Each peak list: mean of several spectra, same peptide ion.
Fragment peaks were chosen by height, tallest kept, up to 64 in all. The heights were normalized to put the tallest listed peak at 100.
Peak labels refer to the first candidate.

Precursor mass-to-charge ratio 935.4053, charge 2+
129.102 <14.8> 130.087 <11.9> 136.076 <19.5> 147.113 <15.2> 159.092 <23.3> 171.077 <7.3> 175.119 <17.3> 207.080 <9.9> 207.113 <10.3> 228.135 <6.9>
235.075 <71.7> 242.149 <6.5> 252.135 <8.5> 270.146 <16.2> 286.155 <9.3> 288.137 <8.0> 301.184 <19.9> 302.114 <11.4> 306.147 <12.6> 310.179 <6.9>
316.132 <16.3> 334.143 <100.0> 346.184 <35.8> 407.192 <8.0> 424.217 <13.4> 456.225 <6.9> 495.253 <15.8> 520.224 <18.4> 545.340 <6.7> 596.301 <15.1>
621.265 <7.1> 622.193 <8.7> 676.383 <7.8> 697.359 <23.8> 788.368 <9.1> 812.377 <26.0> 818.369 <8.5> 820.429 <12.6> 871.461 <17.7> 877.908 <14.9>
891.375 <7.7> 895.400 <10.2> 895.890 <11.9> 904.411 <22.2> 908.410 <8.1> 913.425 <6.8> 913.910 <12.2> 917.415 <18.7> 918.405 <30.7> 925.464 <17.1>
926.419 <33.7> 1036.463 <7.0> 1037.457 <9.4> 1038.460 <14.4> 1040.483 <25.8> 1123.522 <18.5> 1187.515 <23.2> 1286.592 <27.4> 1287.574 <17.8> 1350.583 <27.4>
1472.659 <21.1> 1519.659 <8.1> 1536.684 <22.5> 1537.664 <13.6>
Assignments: 147.113 (y1), 310.179 (y2), 424.217 (y3), 495.253 (y4), 596.301 (y5), 697.359 (y6), 812.377 (y7), 925.464 (y8), 1040.483 (y9), 1187.515 (y10), 1350.583 (y11), 1536.684 (y12), 818.369 (y13^2), 235.075 (b2), 334.143 (b3), 520.224 (b4), 129.102 (y1-18), 130.087 (y1-17), 407.192 (y3-17), 1123.522 (y10-64), 1286.592 (y11-64), 1472.659 (y12-64), 1519.659 (y12-17), 171.077 (b2-64), 270.146 (b3-64), 316.132 (b3-18), 456.225 (b4-64), 207.080 (a2), 306.147 (a3), 926.419 (p-18^2), 286.155 (int. VW), 136.076 (imm(Y)), 159.092 (imm(W)), 1287.574 (y11-64+i), 1537.664 (y12+i)
First choice: M[+15.9949]SVWYM[+15.9949]DIDTTANYK - firm
Molecular formula: C82H120N18O28S2
Explained intensity: 66%
Protein's organism: Escherichia coli
Order not fixed by the main ion series: M1-S2

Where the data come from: The sample material stems from Escherichia coli. Ions fragmented via HCD.